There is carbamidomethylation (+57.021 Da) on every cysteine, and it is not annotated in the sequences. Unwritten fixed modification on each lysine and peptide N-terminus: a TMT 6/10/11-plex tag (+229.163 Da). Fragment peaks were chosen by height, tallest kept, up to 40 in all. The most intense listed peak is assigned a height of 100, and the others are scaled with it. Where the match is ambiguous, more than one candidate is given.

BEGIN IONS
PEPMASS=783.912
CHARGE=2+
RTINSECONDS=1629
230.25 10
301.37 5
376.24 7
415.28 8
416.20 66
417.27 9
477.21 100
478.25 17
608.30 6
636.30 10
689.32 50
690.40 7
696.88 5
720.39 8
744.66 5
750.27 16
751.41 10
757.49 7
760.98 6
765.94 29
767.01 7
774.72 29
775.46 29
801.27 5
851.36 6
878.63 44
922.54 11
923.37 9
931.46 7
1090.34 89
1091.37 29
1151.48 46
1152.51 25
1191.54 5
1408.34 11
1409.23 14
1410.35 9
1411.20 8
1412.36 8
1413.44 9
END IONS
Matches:
1) ADGYNQPDTK (confidence 99%)
Theoretical neutral mass: 1565.8091 Da | Explained intensity: 68% | Bond coverage: 6 of 9 | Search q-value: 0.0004 | Source protein: Heterogeneous nuclear ribonucleoprotein Q (Syncrip, Q7TMK9) | Location: 567-576 | Protein's organism: Mus musculus | Residues the ladder does not order: A1-D2, G3-Y4, P7-D8
Ions assigned: 477.21 is y2, 1090.34 is b8, 416.20 is b2, 689.32 is y4, 1151.48 is y8, 774.72 is parent-H2O++, 1091.37 is b8 isotope, 1152.51 is y8 isotope, 478.25 is y2 isotope, 750.27 is b5, 636.30 is b4, 751.41 is b5 isotope, 417.27 is b2 isotope, 931.46 is y6, 690.40 is y4 isotope, 376.24 is y1, 608.30 is a4, 1191.54 is b9

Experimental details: The study covers Homo sapiens and Mus musculus. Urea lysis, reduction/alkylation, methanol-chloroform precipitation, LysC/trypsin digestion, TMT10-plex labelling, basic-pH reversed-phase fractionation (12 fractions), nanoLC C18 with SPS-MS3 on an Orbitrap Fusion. Sample details: material: hippocampus; tmt channels: Ubqln2 knockout and wild type littermates mixed; method: TMT10-plex SPS-MS3, Orbitrap Fusion; fraction: 9. Peptides were produced with trypsin as the protease. Fragmentation type: CID. MS2 resolution: low (0.5 m/z tolerance).